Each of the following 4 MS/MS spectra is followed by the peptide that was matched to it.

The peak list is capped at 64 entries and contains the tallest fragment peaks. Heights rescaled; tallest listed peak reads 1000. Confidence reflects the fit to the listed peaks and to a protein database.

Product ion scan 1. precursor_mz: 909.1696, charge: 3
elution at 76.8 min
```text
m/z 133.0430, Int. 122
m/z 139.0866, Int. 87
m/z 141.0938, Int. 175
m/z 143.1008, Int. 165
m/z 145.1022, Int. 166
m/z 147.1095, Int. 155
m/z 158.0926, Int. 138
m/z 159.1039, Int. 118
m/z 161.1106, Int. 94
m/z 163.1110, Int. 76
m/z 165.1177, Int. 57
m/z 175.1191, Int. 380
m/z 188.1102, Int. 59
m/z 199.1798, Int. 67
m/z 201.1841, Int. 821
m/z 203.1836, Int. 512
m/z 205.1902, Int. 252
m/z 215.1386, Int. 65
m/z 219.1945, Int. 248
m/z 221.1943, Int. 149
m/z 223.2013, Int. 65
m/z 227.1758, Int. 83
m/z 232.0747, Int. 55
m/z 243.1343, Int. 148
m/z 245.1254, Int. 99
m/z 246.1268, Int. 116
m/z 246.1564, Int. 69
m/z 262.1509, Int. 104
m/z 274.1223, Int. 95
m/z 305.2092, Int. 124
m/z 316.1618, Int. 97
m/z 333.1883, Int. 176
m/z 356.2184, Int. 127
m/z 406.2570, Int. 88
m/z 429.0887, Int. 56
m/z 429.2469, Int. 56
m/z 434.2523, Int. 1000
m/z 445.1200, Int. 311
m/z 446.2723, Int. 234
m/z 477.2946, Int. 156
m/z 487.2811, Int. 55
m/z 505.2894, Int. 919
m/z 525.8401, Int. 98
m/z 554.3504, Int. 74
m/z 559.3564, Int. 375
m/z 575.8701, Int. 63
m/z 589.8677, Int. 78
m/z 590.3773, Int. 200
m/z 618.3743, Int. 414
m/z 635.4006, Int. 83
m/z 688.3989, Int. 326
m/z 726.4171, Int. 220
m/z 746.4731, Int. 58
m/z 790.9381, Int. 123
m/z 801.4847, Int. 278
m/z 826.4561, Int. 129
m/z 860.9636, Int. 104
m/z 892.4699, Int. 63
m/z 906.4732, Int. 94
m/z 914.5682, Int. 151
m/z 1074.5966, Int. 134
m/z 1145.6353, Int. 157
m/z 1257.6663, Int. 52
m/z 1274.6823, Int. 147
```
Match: (+304.21)-EAIK(+304.21)GAGTDEAC(+57.02)LIEILASR
Probability: 99%
Ion assignments: 133.0430 [Imm-C(cam)]; 158.0926 [y1-NH3]; 175.1191 [y1]; 199.1798 [LI-CO internal]; 215.1386 [IE-CO internal]; 227.1758 [LI internal]; 232.0747 [AC(+57.02) internal]; 243.1343 [IE internal]; 245.1254 [y2-NH3]; 246.1268 [C(+57.02)L-CO internal]; 262.1509 [y2]; 274.1223 [C(+57.02)L internal]; 305.2092 [tag ion]; 316.1618 [y3-NH3]; 333.1883 [y3]; 356.2184 [LIE internal]; 406.2570 [a1]; 429.2469 [y4-NH3]; 434.2523 [b1]; 446.2723 [y4]; 477.2946 [a2]; 487.2811 [b2-H2O]; 505.2894 [b2]; 525.8401 [b4(2+)]; 554.3504 [b5(2+)]; 559.3564 [y5]; 589.8677 [b6(2+)]; 590.3773 [a3]; 618.3743 [b3]; 688.3989 [y6]; 726.4171 [b9(2+)]; 790.9381 [b10(2+)]; 801.4847 [y7]; 826.4561 [b11(2+)]; 906.4732 [b12(2+)]; 914.5682 [y8]; 1074.5966 [y9]; 1145.6353 [y10]; 1257.6663 [y11-NH3]; 1274.6823 [y11]

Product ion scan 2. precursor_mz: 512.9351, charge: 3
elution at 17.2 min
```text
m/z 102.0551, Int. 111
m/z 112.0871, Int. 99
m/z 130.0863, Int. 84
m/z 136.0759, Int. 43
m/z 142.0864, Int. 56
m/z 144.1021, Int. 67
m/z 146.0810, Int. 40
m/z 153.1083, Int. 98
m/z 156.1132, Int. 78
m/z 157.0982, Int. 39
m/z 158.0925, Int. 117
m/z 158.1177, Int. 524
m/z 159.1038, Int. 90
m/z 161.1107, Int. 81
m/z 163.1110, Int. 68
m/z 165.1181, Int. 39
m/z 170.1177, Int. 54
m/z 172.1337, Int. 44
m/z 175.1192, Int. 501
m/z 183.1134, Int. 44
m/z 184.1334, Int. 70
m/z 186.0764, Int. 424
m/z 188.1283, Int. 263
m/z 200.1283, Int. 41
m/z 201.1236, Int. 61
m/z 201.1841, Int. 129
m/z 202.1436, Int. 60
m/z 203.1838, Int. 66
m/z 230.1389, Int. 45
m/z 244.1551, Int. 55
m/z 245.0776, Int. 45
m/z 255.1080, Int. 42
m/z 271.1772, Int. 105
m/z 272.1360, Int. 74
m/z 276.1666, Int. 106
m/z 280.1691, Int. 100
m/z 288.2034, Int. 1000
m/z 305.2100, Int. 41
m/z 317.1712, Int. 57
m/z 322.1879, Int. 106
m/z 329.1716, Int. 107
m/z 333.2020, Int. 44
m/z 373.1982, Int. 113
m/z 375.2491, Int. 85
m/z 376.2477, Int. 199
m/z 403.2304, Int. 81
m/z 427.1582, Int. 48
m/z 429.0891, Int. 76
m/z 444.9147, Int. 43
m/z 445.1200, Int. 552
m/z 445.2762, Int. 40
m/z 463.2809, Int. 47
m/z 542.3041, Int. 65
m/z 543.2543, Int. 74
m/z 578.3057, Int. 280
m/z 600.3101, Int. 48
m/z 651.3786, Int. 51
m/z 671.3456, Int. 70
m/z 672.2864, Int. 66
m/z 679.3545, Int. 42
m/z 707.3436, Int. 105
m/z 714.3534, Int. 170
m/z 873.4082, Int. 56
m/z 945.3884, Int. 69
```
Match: (+304.21)-ASDEVGDRDLR
Probability: 99%
Ion assignments: 102.0551 [Imm-E]; 112.0871 [Imm-R-NH3]; 158.0925 [y1-NH3]; 175.1192 [y1]; 271.1772 [y2-NH3]; 280.1691 [y4(2+)]; 288.2034 [y2]; 305.2100 [tag ion]; 329.1716 [y5-NH3(2+)]; 376.2477 [b1]; 403.2304 [y3]; 445.2762 [b2-H2O]; 463.2809 [b2]; 542.3041 [y4-NH3]; 578.3057 [b3]; 679.3545 [a4]; 707.3436 [b4]; 714.3534 [y6-NH3]

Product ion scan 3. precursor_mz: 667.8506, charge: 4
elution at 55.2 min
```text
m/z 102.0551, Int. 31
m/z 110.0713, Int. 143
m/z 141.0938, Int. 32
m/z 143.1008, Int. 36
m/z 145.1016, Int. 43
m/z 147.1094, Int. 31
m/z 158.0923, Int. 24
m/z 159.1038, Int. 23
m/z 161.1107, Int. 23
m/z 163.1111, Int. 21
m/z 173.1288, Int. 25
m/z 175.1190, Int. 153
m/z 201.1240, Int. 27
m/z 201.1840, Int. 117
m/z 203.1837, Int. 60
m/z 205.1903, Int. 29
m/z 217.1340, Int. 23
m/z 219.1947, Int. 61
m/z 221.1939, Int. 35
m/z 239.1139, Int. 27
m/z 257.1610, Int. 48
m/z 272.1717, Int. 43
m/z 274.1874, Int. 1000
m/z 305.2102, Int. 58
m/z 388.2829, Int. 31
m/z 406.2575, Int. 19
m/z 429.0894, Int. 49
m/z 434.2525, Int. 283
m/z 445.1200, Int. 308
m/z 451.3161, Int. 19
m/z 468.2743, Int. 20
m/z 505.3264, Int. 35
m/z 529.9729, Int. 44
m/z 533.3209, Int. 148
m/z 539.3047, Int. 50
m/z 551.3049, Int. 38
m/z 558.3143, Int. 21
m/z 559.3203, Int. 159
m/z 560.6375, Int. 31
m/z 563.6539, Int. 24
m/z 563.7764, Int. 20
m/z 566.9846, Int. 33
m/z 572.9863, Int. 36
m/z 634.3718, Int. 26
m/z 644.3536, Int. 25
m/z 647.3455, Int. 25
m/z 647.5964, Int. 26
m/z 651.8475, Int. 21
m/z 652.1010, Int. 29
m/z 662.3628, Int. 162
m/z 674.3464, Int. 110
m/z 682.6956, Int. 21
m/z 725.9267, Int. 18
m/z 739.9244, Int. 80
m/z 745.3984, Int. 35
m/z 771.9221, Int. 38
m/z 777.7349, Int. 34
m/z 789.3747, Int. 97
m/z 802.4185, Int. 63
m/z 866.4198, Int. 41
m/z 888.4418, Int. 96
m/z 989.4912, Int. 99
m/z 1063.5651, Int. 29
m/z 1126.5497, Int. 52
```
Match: (+304.21)-EVEM(+15.99)GPFK(+304.21)HTVDDGLDVR
Probability: 99%
Ion assignments: 102.0551 [Imm-E]; 110.0713 [Imm-H]; 158.0923 [y1-NH3]; 173.1288 [TV-CO internal]; 175.1190 [y1]; 201.1240 [TV internal]; 239.1139 [HT internal]; 257.1610 [y2-NH3]; 274.1874 [y2]; 305.2102 [tag ion]; 406.2575 [a1]; 434.2525 [b1]; 505.3264 [a2]; 533.3209 [b2]; 559.3203 [y5]; 560.6375 [b9(3+)]; 563.7764 [y10(2+)]; 634.3718 [a3]; 644.3536 [b3-H2O]; 651.8475 [prec-CH4SO(4+)]; 652.1010 [prec-CH4SO(4+) 13C]; 662.3628 [b3]; 674.3464 [y6]; 745.3984 [b4-CH4SO]; 771.9221 [b8(2+)]; 789.3747 [y7]; 802.4185 [b5-CH4SO]; 866.4198 [b5]; 888.4418 [y8]; 989.4912 [y9]; 1126.5497 [y10]

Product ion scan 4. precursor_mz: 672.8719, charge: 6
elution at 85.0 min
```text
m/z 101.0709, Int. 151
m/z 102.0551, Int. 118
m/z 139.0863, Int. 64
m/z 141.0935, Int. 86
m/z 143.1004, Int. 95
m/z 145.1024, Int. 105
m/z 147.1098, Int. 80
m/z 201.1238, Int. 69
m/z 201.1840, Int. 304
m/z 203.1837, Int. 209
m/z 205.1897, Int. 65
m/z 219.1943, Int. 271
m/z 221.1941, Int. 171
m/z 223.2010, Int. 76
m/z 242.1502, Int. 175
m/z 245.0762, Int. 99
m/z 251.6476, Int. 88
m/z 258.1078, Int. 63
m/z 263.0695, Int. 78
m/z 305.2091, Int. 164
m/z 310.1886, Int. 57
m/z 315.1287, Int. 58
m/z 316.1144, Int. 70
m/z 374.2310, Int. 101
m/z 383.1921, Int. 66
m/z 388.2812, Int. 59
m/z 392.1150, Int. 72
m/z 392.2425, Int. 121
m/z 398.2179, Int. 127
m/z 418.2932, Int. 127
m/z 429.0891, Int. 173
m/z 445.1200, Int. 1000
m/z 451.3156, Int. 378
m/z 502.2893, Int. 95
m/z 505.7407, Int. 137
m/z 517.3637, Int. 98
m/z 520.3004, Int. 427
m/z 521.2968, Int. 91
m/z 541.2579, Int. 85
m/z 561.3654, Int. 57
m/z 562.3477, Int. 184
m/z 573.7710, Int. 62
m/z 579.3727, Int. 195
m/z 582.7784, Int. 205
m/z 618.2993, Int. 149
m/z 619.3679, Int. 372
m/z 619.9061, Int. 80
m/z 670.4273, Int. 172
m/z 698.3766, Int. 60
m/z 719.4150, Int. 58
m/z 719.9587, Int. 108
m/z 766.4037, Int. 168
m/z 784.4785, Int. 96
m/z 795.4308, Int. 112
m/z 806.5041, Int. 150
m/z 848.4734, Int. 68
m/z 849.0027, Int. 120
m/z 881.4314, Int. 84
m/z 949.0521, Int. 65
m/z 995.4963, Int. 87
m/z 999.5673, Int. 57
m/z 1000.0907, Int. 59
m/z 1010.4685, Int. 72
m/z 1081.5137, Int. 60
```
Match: (+304.21)-SQVM(+15.99)DEATALQLQEGLTSIEEVTK(+304.21)NLQK(+304.21)
Probability: 99%
Ion assignments: 101.0709 [Imm-Q]; 102.0551 [Imm-E]; 305.2091 [tag ion]; 315.1287 [QEG internal]; 316.1144 [DEA internal]; 392.1150 [M(+15.99)DE internal]; 392.2425 [b1]; 451.3156 [y1]; 502.2893 [b2-H2O]; 520.3004 [b2]; 521.2968 [b2 13C]; 561.3654 [y2-H2O]; 562.3477 [y2-NH3]; 579.3727 [y2]; 619.3679 [b3]; 619.9061 [y5(2+)]; 670.4273 [y6(2+)]; 719.9587 [y7(2+)]; 766.4037 [b4]; 784.4785 [y8(2+)]; 806.5041 [y4]; 849.0027 [y9(2+)]; 881.4314 [b5]; 949.0521 [y11(2+)]; 999.5673 [y12(2+)]; 1010.4685 [b6]; 1081.5137 [b7]

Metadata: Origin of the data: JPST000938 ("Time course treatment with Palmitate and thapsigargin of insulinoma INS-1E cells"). Organism of origin: Rattus rattus. The peptides come from proteins digested with trypsin. Fragmentation was carried out by HCD, with LTQ Orbitrap Velos as the instrument.